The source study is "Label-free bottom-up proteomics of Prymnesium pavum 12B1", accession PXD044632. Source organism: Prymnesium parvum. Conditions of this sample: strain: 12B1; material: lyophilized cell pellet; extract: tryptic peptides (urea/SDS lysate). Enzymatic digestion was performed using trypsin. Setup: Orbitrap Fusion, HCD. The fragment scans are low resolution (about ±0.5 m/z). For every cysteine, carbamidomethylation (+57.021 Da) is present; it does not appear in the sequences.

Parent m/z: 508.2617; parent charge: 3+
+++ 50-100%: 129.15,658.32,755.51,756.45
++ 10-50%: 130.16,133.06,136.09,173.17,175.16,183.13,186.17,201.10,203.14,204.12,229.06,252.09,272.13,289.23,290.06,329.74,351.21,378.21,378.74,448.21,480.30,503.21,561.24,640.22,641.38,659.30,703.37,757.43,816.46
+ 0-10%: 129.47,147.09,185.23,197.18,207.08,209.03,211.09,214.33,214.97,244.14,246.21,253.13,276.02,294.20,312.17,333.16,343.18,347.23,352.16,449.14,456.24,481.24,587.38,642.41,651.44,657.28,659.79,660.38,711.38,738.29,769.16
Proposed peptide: HNVECKPPLTTAR (firm, 99%)
PTMs: only the fixed ones
Precursor mass error: -5.9 ppm
Bonds covered: 11 of 12
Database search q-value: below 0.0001
Protein: Lysine--tRNA ligase (AB1Y20_018299, A0AB34JPL7)
Location: 514-526
Taxon: Prymnesium parvum
Neutral mass: 1521.763 Da
Matched peaks: 175.16 = y1, 246.21 = y2, 347.23 = y3, 448.21 = y4, 561.24 = y5, 658.32 = y6, 329.74 = y6(2+), 755.51 = y7, 378.21 = y7(2+), 252.09 = b2, 351.21 = b3, 480.30 = b4, 640.22 = b5, 229.06 = y2-NH3, 333.16 = b3-H2O, 352.16 = b3 iso1